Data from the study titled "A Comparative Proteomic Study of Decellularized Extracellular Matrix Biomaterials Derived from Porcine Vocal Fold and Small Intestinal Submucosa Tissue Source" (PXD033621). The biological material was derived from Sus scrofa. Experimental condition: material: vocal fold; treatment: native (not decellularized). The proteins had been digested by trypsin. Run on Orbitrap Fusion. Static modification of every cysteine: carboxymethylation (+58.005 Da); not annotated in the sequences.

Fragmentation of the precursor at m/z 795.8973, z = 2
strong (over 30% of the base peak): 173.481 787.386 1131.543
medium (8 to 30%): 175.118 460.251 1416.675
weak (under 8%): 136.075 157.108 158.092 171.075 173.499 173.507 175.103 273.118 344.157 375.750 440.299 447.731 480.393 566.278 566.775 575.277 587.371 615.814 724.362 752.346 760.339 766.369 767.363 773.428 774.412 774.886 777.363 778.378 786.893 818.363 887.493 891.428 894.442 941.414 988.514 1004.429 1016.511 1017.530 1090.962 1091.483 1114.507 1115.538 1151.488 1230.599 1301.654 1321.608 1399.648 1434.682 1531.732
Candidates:
- RIGIFGENEDVADR (confidence 99%)
Elemental formula: C67H107N21O24 | Explained intensity: 56% | Precursor neutral mass: 1589.780 Da
Labelled peaks: 787.386 is parent-NH3^2+, 1131.543 is b10, 460.251 is y4, 1416.675 is b13, 175.118 is y1, 786.893 is parent-H2O^2+, 1434.682 is y13, 818.363 is y7, 1230.599 is b11, 773.428 is b7, 1301.654 is b12, 1016.511 is b9, 575.277 is y5, 1151.488 is y10, 1114.507 is b10-NH3, 1321.608 is y12, 157.108 is y1-H2O, 344.157 is y3-NH3, 273.118 is y2-NH3, 1399.648 is b13-NH3, 1004.429 is y9, 158.092 is y1-NH3, 566.775 is b10^2+ iso1, 440.299 is b4, 587.371 is b5, 615.814 is b11^2+, 988.514 is a9, 566.278 is b10^2+